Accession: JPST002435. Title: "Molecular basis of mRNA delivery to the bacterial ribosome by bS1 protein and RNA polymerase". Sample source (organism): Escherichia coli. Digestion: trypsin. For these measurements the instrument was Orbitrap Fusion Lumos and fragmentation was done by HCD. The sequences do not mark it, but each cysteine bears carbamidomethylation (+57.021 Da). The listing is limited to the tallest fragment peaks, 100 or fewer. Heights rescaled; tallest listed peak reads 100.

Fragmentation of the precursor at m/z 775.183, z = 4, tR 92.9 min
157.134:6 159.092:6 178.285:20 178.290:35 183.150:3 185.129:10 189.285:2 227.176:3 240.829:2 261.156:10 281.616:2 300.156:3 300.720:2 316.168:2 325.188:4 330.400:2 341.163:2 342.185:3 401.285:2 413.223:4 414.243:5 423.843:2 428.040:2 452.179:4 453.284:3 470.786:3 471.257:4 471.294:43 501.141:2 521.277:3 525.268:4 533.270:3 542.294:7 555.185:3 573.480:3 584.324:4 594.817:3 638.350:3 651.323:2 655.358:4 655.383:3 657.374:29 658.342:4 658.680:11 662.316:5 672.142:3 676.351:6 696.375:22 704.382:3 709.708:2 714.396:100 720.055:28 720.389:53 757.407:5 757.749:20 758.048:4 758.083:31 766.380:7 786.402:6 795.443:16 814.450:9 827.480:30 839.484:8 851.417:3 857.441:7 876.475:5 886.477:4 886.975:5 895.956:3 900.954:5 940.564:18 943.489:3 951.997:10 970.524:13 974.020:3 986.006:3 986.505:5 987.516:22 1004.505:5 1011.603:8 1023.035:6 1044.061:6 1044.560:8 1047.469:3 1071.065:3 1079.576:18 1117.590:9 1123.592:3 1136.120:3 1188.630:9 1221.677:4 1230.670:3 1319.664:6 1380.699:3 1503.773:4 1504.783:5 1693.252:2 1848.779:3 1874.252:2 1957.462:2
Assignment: IAATNAISDIFAMGGKPIMAIAILGWPINK
Est. probability: 0.99
PTMs: none | Elemental formula: C143H233N35O37S2 | Calculated mass: 3096.6868 Da | Cleavages seen: 19 of 29 | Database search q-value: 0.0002 | Source protein: Selenide, water dikinase (selD, P66794) | Species: Escherichia coli | Measured neutral mass: 3096.703 Da
Interpreted peaks:
* 157.134 = a2
* 159.092 = immonium W
* 185.129 = b2
* 227.176 = IL internal
* 261.156 = y2
* 316.168 = IMA internal
* 325.188 = PIN internal
* 341.163 = GWP internal
* 342.185 = PIM internal
* 413.223 = PIMA internal
* 414.243 = y7 2+
* 453.284 = y4-H2O
* 470.786 = y8 2+
* 471.257 = b5
* 471.294 = y4
* 525.268 = b6-NH3
* 542.294 = b6
* 638.350 = b7-NH3
* 655.383 = b7
* 657.374 = y5
* 714.396 = y6
* 827.480 = y7
* 857.441 = b9
* 886.477 = b18 2+
* 886.975 = b18 2+ 13C
* 940.564 = y8
* 943.489 = b19-NH3 2+
* 951.997 = b19 2+
* 970.524 = b10
* 987.516 = b20 2+
* 1011.603 = y9
* 1044.061 = b21 2+
* 1044.560 = b21 2+ 13C
* 1071.065 = b22-NH3 2+
* 1079.576 = b22 2+
* 1117.590 = b11
* 1136.120 = b23 2+
* 1188.630 = b12
* 1319.664 = b13